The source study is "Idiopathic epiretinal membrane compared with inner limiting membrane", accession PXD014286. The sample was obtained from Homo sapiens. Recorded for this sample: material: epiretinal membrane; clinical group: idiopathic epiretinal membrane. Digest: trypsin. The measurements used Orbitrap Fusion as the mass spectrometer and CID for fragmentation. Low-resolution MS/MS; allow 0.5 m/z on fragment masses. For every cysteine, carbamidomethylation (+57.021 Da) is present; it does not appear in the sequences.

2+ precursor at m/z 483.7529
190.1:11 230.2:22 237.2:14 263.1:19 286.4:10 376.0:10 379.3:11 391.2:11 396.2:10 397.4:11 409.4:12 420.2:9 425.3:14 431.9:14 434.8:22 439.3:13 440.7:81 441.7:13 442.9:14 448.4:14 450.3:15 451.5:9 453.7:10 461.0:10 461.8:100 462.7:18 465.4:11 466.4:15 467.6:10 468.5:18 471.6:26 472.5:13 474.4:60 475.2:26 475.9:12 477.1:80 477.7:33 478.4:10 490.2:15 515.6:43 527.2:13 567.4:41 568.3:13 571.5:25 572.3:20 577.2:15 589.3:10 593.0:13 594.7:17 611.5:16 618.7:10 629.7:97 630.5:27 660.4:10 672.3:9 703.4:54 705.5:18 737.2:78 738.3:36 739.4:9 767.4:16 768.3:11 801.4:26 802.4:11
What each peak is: [(396.2, "y3 +TEF"), (527.2, "y4 +M"), (737.2, "y6 +PL"), (230.2, "b2 +TK"), (571.5, "b5 +PLM"), (672.3, "b6 +T"), (801.4, "b7 +E"), (474.4, "prec-H2O(2+)"), (738.3, "y6+i"), (802.4, "b7+i")]
Putative peptide: TKPLMTEF (95%)
Modifications: none
Molecular formula: C44H71N9O13S
Calculated mass: 965.4892 Da
Intensity explained: 20%
Cleavages seen: 5 of 7
Source protein: Inter-alpha-trypsin inhibitor heavy chain H5 (ITIH5, Q86UX2)
Neutral mass: 965.491 Da
Peptide ends: one end was not made by the enzyme